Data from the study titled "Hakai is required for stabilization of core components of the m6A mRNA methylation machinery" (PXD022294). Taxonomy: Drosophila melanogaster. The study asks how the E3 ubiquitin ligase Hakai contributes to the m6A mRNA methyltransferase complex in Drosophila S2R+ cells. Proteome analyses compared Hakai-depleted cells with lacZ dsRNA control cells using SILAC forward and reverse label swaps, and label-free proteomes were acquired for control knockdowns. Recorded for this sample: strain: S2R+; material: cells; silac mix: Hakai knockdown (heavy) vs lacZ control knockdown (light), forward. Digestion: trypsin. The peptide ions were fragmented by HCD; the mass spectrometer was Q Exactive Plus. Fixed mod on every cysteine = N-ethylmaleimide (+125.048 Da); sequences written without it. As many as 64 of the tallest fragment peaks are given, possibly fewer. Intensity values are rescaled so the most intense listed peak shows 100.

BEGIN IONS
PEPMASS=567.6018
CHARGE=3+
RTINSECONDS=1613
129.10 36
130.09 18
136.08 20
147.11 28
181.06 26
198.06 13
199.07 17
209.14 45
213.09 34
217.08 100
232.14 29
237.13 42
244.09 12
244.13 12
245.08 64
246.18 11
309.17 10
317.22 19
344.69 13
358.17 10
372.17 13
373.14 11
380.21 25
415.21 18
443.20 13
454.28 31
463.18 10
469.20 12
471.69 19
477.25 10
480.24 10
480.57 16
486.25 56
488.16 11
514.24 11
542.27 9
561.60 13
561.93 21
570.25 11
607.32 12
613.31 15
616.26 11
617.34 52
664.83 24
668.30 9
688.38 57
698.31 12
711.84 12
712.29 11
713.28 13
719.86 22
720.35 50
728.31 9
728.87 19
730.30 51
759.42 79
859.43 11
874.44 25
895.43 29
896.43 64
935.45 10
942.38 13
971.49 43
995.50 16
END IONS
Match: DEQDKNPDAAYHAVK
Probability correct: 0.99
Bonds covered: 13 of 14
Protein: non-specific serine/threonine protein kinase (Pak3, A0A0B4KGS4)
Location: 59-73
Protein's organism: Drosophila melanogaster
Measured neutral mass: 1699.784 Da
Order taken from the database: D1-E2
Peak assignments: a2 217.08; y7 759.42; b2 245.08; y6 688.38; y9^2+ 486.25; y5 617.34; b6 730.30; y13-NH3^2+ 720.35; y9 971.49; y1-H2O 129.10; int. PD 213.09; y4 454.28; y1 147.11; y7^2+ 380.21; y8 874.44; y12^2+ 664.83; y13-H2O^2+ 719.86; precursor-NH3^3+ 561.93; imm(Y) 136.08; y3 317.22; y13^2+ 728.87; b8^2+ 471.69; y1-NH3 130.09; precursor-H2O^3+ 561.60; int. AAYH 443.20; b8 942.38; y6^2+ 344.69; b6-NH3 713.28; int. AYH 372.17; int. QD 244.09; y11^2+ 607.32; int. DK 244.13; b3 373.14; b4 488.16; y2 246.18; b5 616.26; b6-H2O 712.29; int. DKN 358.17; y5^2+ 309.17; y9-H2O^2+ 477.25; b8-NH3^2+ 463.18; b13^2+ 728.31